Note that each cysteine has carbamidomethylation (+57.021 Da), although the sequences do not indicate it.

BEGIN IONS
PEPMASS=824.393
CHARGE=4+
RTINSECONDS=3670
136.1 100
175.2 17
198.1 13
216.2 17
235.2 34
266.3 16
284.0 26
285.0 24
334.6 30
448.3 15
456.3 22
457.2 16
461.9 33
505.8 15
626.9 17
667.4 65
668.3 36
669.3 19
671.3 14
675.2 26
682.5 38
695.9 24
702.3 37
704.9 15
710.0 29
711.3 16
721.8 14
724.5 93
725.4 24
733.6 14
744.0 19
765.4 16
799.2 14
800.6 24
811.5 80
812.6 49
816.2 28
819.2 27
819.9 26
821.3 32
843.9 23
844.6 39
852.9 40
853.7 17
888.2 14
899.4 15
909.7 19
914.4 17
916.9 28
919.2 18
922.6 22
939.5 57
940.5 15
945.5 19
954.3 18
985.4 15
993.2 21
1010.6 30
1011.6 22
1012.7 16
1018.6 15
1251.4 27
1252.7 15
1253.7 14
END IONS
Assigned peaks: y1 at 175.2; y4 at 456.3; y6 at 667.4; y7 at 724.5; y8 at 811.5; y10 at 1010.6; y10++ at 505.8; b4 at 448.3; b15++ at 852.9; b17++ at 954.3; b15-H2O++ at 843.9; b16-H2O++ at 909.7; a2 at 235.2; y9 or y18++ at 939.5; parent-H2O++++ at 819.9; imm Y at 136.1; y6 iso1 at 668.3; y7 iso1 at 725.4; y8 iso1 at 812.6; y10 iso1 at 1011.6
Peptide: VYGQQQVM[+15.9949]AHQMSISMAQSYAQSGPNPALR (uncertain); else VYGQQQVMAHQM[+15.9949]SISMAQSYAQSGPNPALR (outside chance); else VYGQQQVMAHQMSISM[+15.9949]AQSYAQSGPNPALR (outside chance)
The peaks do not settle the modification site.
Source protein: DUF305 domain-containing protein (BK022_10350, A0A1S1P4X6); Location: 183-212; Species: Methylorubrum extorquens; Observed mass: 3293.543 Da

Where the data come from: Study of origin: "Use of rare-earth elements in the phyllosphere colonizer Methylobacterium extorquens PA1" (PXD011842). Sample source (organism): Methylorubrum extorquens PA1. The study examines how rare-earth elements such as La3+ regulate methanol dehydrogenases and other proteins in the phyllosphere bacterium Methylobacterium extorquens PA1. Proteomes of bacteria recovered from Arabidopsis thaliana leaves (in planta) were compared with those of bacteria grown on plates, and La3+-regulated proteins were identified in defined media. Recorded for this sample: strain: PA1; material: bacterial cells; setting: in planta (Arabidopsis thaliana phyllosphere). Protease: trypsin. The peptide ions were fragmented by HCD; the mass spectrometer was Orbitrap Fusion. Fragment tolerance: 0.5 m/z.